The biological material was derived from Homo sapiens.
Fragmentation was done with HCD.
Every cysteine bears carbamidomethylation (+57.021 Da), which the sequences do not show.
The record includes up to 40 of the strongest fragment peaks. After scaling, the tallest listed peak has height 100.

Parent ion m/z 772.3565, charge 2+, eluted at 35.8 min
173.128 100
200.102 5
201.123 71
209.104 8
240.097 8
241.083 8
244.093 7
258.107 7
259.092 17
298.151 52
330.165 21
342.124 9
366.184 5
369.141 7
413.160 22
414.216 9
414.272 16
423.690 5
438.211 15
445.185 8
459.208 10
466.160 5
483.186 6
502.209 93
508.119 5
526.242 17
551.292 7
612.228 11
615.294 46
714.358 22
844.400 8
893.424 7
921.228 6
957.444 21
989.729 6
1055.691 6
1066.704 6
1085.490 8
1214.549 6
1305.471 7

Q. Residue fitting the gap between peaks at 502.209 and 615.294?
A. The gap is 113.085, which matches leucine or isoleucine (L/I), residue mass 113.084.

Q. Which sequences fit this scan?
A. SLEEQNEVIGM[Oxidation]HAA (prob. 99%)

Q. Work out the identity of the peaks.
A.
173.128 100 a2
200.102 5 ?
201.123 71 b2
209.104 8 internal-HA
240.097 8 internal-EQ-H2O
241.083 8 internal-EE-H2O
244.093 7 internal-NE
258.107 7 internal-EQ
259.092 17 internal-EE
298.151 52 y3
330.165 21 b3
342.124 9 internal-GM[Oxidation]H
366.184 5 ?
369.141 7 ?
413.160 22 internal-GM[Oxidation]HA
414.216 9 ?
414.272 16 ?
423.690 5 ?
438.211 15 y5-CH4SO
445.185 8 y4
459.208 10 b4
466.160 5 ?
483.186 6 ?
502.209 93 y5
508.119 5 ?
526.242 17 ?
551.292 7 y6-CH4SO
612.228 11 ?
615.294 46 y6
714.358 22 y7
844.400 8 ?
893.424 7 ?
921.228 6 ?
957.444 21 y9
989.729 6 ?
1055.691 6 ?
1066.704 6 ?
1085.490 8 y10
1214.549 6 y11
1305.471 7 ?

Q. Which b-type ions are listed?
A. b2, b3 and b4.

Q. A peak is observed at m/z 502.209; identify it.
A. m/z: 502.209 | Ion: y5 | Description: the last 5 residues (GMHAA), charge 1+